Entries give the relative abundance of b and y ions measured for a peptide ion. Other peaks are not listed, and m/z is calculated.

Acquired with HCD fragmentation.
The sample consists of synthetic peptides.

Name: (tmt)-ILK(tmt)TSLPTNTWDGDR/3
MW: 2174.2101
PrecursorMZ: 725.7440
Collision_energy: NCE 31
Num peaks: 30
175.1190 51 y1
343.2543 19 b1
347.1674 98 y3
407.3018 16 b3++
456.3383 7 b2
457.8256 15 b4++
462.1943 4 y4
501.3416 64 b5++
531.2360 11 y9++
557.8837 100 b6++
606.4100 3 b7++
648.2736 6 y5
656.9338 9 b8++
713.9553 18 b9++
749.3213 7 y6
764.4792 23 b10++
813.5963 3 b3
857.5188 5 b11++
860.4468 9 y13++
863.3642 7 y7
915.0323 77 b12++
916.9888 27 y14++
943.5430 2 b13++
964.4119 9 y8
1001.0565 41 b14++
1061.4647 80 y9
1114.7600 19 b6
1174.5487 9 y10
1261.5808 7 y11
1362.6284 10 y12

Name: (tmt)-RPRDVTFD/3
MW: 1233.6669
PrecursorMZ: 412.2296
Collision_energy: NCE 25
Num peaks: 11
134.0448 62 y1
193.6393 9 b1++
281.1132 53 y2
320.2162 7 b3++
377.7297 100 b4++
382.1609 7 y3
427.2639 16 b5++
477.7878 42 b6++
481.2293 11 y4
551.3220 53 b7++
849.4101 4 y7

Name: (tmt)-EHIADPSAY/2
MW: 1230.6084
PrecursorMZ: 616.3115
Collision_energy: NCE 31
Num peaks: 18
182.0812 11 y1
253.1183 8 y2
340.1503 2 y3
340.7001 7 b4++
359.2128 5 b1
398.2136 81 b5++
437.2031 20 y4
446.7399 10 b6++
490.2560 18 b7++
496.2717 35 b2
525.7745 5 b8++
552.2300 2 y5
609.3558 24 b3
680.3929 29 b4
795.4199 100 b5
892.4726 1 b6
979.5046 4 b7
1050.5417 3 b8

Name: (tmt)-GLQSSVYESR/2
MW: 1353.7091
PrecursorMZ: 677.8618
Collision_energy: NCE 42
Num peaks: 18
175.1190 73 y1
262.1510 100 y2
287.1917 40 b1
391.1936 6 y3
400.2757 29 b2
528.3343 28 b3
554.2569 9 y4
615.3663 20 b4
653.3253 5 y5
702.3984 47 b5
740.3574 5 y6
801.4668 29 b6
827.3893 8 y7
955.4479 4 y8
964.5301 8 b7
1068.5320 2 y9
1093.5728 5 b8
1180.6047 7 b9

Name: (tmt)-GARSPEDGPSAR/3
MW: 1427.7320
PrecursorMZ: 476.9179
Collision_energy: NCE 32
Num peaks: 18
175.1190 19 y1
246.1561 2 y2
257.6686 16 b3++
287.1917 10 b1
301.1846 12 b4++
358.2288 2 b2
414.2323 5 b6++
414.6960 4 y8++
430.2408 8 y4
471.7458 100 b7++
487.2623 68 y5
500.2565 12 b8++
592.2989 20 b10++
602.2892 14 y6
627.8174 13 b11++
731.3318 4 y7
828.3846 12 y8
915.4166 3 y9

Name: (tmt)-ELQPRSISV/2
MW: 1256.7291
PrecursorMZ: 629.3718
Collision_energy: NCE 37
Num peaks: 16
118.0863 4 y1
205.1183 37 y2
318.2024 1 y3
359.2128 50 b1
427.2583 44 b5++
450.2691 2 y8++
470.7743 22 b6++
472.2969 29 b2
527.3163 16 b7++
561.3355 2 y5
570.8323 28 b8++
600.3555 100 b3
658.3882 22 y6
697.4082 2 b4
786.4468 8 y7
899.5309 20 y8

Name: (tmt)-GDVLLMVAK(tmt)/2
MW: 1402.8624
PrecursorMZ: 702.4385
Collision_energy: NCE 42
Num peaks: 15
287.1917 8 b1
376.2757 34 y1
402.2186 100 b2
447.3128 36 y2
501.2870 47 b3
546.3813 19 y3
614.3711 52 b4
677.4218 18 y4
727.4551 41 b5
790.5058 10 y5
858.4957 23 b6
903.5899 5 y6
957.5640 8 b7
1002.6583 3 y7
1028.6012 3 b8

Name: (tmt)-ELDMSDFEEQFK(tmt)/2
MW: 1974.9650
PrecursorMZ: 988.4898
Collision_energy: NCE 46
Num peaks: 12
359.2128 84 b1
376.2757 34 y1
472.2969 21 b2
523.3442 17 y2
587.3238 100 b3
651.4027 4 y3
718.3643 11 b4
780.4453 3 y4
805.3963 7 b5
920.4233 43 b6
1067.4917 4 b7
1196.5343 3 b8

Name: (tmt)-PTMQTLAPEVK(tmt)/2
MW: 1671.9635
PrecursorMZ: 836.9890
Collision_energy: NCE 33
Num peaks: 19
327.2230 1 b1
376.2757 49 y1
428.2707 25 b2
475.3441 33 y2
559.3112 21 b3
604.3867 3 y3
687.3697 28 b4
701.4395 100 y4
772.4766 35 y5
788.4174 31 b5
885.5607 12 y6
901.5015 35 b6
972.5386 51 b7
986.6083 12 y7
1114.6670 6 y8
1198.6339 7 b9
1245.7074 4 y9
1297.7024 4 b10
1346.7551 2 y10

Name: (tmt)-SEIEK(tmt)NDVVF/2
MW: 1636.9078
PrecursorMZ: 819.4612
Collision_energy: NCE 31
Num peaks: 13
317.2022 2 b1
446.2448 5 b2
523.3184 3 b5++
559.3289 3 b3
580.3398 3 b6++
637.8533 100 b7++
687.3875 42 b8++
688.3715 5 b4
736.9217 41 b9++
950.5508 3 y6
1079.5934 2 y7
1192.6775 2 y8
1321.7201 1 y9

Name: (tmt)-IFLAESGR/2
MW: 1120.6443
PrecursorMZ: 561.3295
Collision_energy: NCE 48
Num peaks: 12
175.1190 77 y1
232.1404 16 y2
319.1725 75 y3
343.2543 90 b1
448.2150 9 y4
490.3227 100 b2
519.2521 16 y5
603.4067 54 b3
632.3362 10 y6
674.4438 22 b4
779.4046 15 y7
803.4865 6 b5

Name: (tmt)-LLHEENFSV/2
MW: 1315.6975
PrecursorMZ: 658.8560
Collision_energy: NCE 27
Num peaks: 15
205.1183 6 y2
343.2543 2 b1
352.1867 4 y3
361.7236 7 b4++
426.2448 16 b5++
456.3383 5 b2
466.2296 2 y4
483.2663 100 b6++
556.8005 91 b7++
593.3973 10 b3
600.3165 47 b8++
722.4398 6 b4
851.4824 7 b5
965.5254 4 b6
1112.5938 2 b7

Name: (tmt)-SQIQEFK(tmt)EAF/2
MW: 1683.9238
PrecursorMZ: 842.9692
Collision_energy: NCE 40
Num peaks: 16
166.0863 3 y1
317.2022 59 b1
445.2608 100 b2
558.3448 45 b3
660.3898 21 b7++
686.4034 45 b4
723.4238 24 y4
724.9111 22 b8++
760.4297 7 b9++
815.4460 51 b5
870.4922 21 y5
962.5145 23 b6
999.5349 12 y6
1127.5934 15 y7
1240.6775 6 y8
1368.7361 2 y9